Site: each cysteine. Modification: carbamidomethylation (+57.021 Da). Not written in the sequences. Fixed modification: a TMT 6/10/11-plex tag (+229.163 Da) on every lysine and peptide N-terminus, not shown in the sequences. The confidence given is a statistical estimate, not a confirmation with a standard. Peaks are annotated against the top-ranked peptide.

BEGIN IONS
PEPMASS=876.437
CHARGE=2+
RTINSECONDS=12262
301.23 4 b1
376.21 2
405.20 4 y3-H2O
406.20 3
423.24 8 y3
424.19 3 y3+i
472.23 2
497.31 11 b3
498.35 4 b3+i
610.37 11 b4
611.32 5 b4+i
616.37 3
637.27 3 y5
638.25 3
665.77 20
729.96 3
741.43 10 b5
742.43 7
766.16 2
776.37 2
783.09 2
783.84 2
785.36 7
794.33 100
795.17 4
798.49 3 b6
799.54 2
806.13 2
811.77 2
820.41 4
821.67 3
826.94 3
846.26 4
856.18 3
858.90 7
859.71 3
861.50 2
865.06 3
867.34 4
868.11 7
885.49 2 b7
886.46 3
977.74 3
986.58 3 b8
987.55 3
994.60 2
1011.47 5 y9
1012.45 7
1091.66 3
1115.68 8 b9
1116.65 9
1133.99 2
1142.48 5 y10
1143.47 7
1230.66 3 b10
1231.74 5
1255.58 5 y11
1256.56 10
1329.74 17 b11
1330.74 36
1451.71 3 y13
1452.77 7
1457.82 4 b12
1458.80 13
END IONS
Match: APVIMGSTEDVQEF
Reliability: high
Elemental formula: C74[13C]4H123N16[15N]O26S
Monoisotopic mass: 1750.8650 Da
Intensity explained: 27%
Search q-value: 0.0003
From protein: Fructose-1,6-bisphosphatase 1 (Fbp1, P19112)
Neutral mass: 1750.859 Da
Specificity: one end was not made by the enzyme
Order taken from the database: P2-V3, E13-F14

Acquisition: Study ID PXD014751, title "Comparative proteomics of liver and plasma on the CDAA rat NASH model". organism=Rattus norvegicus. Recorded for this sample: strain: Han Wistar (RjHan:WI); time: 12 weeks on diet; diet: CDAA and CSAA animals mixed in one TMT plex. The proteins underwent trypsin digestion. MS instrument: Orbitrap Fusion Lumos | fragmentation: CID. Fragments were measured at unit resolution, so match them within 0.5 m/z.